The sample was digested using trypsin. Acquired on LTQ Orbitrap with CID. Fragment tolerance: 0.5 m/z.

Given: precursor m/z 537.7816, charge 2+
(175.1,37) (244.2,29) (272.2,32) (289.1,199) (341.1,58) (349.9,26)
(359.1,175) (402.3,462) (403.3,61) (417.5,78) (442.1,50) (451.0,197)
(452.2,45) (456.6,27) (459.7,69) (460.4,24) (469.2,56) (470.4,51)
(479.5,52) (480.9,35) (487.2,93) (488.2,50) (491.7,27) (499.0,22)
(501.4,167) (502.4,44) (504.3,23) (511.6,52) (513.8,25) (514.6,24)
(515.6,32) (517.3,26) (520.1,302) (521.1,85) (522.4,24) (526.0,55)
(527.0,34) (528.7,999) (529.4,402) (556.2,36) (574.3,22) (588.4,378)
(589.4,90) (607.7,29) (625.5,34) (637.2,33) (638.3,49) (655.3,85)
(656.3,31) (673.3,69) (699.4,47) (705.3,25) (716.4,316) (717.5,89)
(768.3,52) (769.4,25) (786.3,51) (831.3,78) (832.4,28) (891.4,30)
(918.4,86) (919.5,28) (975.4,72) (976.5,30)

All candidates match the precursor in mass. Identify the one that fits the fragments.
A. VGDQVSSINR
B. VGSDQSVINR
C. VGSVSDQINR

B = VGSDQSVINR.

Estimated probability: 0.99
Fragment assignments: 175.1 is y1 | 289.1 is y2 | 402.3 is y3 | 501.4 is y4 | 588.4 is y5 | 716.4 is y6 | 831.3 is y7 | 918.4 is y8 | 459.7 is y8^2+ | 975.4 is y9 | 244.2 is b3 | 359.1 is b4 | 487.2 is b5 | 574.3 is b6 | 673.3 is b7 | 786.3 is b8 | 699.4 is y6-17 | 341.1 is b4-18 | 469.2 is b5-18 | 556.2 is b6-18 | 655.3 is b7-18 | 768.3 is b8-18 | 528.7 is precursor-18^2+ | 403.3 is y3 isotope | 502.4 is y4 isotope | 589.4 is y5 isotope | 717.5 is y6 isotope | 832.4 is y7 isotope | 919.5 is y8 isotope | 976.5 is y9 isotope